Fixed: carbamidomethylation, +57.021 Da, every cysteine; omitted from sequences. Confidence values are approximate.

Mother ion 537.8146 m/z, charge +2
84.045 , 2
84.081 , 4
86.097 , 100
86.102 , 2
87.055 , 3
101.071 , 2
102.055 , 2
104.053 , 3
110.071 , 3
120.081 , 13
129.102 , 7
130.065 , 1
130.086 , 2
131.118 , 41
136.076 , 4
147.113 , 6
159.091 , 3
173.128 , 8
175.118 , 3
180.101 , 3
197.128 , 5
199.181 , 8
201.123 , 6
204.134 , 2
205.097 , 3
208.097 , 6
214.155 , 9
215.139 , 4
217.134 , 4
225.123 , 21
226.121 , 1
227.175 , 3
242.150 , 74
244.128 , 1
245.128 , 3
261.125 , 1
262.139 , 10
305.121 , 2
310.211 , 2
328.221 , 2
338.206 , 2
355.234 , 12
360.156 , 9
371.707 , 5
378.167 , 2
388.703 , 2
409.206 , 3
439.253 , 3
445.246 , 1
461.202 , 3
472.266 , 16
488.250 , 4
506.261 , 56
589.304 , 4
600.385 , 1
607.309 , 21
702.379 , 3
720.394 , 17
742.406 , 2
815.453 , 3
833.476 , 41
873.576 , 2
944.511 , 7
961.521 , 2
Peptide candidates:
1. LQLLTPFDK, 0.99
Mods: none
Formula: C51H83N11O14
Calculated mass: 1073.6121 Da
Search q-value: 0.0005
Source protein: Aconitate hydratase, mitochondrial (PSYICH_LOCUS15597, A0A9P0GMS2)
Protein's organism: Psylliodes chrysocephalus
Identified fragments: 86.097 immonium L/I; 242.150 b2; 506.261 y4; 833.476 y7; 225.123 b2-NH3; 607.309 y5; 720.394 y6; 472.266 y8-H2O++; 120.081 immonium F; 355.234 b3; 262.139 y2; 360.156 int PFD; 214.155 a2; 199.181 int LL-CO; 129.102 y1-H2O; 944.511 y8-NH3; 147.113 y1; 197.128 int LT-H2O; 589.304 y5-H2O; 488.250 y4-H2O; 215.139 int LT; 84.081 immonium K-NH3; 217.134 int PF-CO; 227.175 int LL; 409.206 y3; 461.202 int TPFD; 245.128 int PF; 702.379 y6-H2O; 328.221 int LLT; 338.206 b3-NH3; 101.071 immonium Q; 130.086 y1-NH3; 84.045 immonium Q-NH3; 310.211 int LLT-H2O; 244.128 y2-H2O

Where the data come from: The sample was prepared from Psylliodes chrysocephalus. Whole bodies of four females pooled, urea/thiourea extraction, chloroform/methanol precipitation, trypsin digestion in RapiGest, C18 StageTip cleanup; nano-LC reversed phase on Q Exactive HF, data-dependent top-10 HCD, label-free quantification in MaxQuant. Sample details: material: whole body, adult females (pool of 4). Protein cleavage by trypsin. How were the ions fragmented? By HCD.